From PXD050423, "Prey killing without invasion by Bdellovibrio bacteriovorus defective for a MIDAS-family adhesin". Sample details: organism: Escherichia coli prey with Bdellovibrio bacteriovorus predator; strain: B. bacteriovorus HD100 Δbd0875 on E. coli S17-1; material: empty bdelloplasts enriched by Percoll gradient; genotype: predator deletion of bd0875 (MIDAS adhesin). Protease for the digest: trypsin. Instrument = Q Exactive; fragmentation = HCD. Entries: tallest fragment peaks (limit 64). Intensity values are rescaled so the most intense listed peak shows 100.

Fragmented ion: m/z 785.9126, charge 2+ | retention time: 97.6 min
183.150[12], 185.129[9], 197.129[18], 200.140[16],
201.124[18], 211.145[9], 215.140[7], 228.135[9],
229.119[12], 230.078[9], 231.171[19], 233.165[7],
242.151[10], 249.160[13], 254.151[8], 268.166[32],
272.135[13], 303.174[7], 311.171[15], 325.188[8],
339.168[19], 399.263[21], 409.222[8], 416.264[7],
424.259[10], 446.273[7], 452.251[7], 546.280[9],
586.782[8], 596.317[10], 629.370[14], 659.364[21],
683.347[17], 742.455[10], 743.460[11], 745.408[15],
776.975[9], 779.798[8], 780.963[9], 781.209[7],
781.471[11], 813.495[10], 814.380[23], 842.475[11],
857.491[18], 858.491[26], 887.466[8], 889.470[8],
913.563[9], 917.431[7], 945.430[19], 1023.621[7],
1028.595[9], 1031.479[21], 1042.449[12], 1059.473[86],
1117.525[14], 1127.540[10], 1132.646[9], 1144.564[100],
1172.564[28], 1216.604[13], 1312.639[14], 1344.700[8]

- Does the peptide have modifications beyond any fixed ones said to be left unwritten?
  No, there is none to report.

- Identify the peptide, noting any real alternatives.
  RDPLNSMMNIPAVL [very strong]

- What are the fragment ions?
  y(2) 231.171, y(4) 399.263, b(2) 272.135, b(5) 596.317, b(6) 683.347, b(7) 814.380, b(8) 945.430, b(9) 1059.473, b(10) 1172.564, b(10)++ 586.782, b(9)-NH3 1042.449, a(8) 917.431, a(9) 1031.479, a(10) 1144.564, PAV internal 268.166, PLN internal 325.188

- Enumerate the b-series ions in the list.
  b2, b5, b6, b7, b8, b9 and b10.

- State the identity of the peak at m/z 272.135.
  Assignment for m/z 272.135: b(2), i.e. the first 2 residues (RD), charge 1+.

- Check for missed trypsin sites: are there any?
  Missed after R1; count 1.

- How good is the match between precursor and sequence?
  The theoretical m/z is 785.9076, which gives an error of +6.3 ppm.